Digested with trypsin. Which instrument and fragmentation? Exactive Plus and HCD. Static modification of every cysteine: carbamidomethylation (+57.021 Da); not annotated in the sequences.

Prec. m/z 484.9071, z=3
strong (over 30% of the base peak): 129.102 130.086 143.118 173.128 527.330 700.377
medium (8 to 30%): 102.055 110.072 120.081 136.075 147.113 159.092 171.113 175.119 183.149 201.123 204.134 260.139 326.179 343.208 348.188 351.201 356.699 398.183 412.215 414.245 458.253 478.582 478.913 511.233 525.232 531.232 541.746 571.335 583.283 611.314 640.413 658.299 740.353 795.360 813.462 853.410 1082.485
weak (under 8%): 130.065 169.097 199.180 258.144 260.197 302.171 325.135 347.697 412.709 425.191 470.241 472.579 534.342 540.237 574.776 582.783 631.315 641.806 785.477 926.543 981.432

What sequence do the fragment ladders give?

The precursor appears at m/z 484.9071 with charge 3+; its neutral mass is 1451.699 Da.

y series (read from the C-terminus; start 19.018, water plus a proton):
y1 147.113: +128.095 = K
y2 204.134: +57.021 = G
y3 351.201: +147.067 = F
y4 511.233: +160.032 = C(+57.02)
y5 658.299: +147.066 = F
y6 795.360: +137.061 = H
y7 981.432: +186.072 = W
y8 1082.485: +101.053 = T
Delta mass, final y ion to intact peptide (MH+): 370.22 = an unresolved gap

From a start of one proton (1.007), the b ions read from the N-terminal end:
b2 171.113: +170.106 = perhaps A + V, or G + L/I (order unknown)
b3 258.144: +87.031 = S

Between the cleavages of b 258.144 and y 1082.485, by the precursor mass: 113.09 = L/I

The steps fix [170.106]SLTWHFCFGK, where a mass stands for residues that they leave open. Leu and Ile weigh the same, so both are written L.

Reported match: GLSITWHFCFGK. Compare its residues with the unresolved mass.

Gap 170.106 -> GL (170.106)
Whole peptide: calculated 1451.702 Da, measured 1451.699.

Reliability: high, 99%
Peak annotations: {"immonium H": 110.072, "immonium F": 120.081, "y1-H2O": 129.102, "y1-NH3": 130.086, "a2": 143.118, "y1": 147.113, "immonium W": 159.092, "b2": 171.113, "y2": 204.134, "b3": 258.144, "int. SIT": 302.171, "y3": 351.201, "y6++": 398.183, "int. TWH": 425.191, "y4": 511.233, "y8++": 541.746, "y10++": 641.806, "y5": 658.299, "y6": 795.360, "y7": 981.432, "y8": 1082.485}
Apparently also in the isolation window: RFPGIELILAPAR/3 at m/z 484.96, with y1 175.119, y3 343.208, y4 414.245, b4 458.253, y5 527.330, b5 571.335, y6 640.413, b6 700.377, b7 813.462, b8 926.543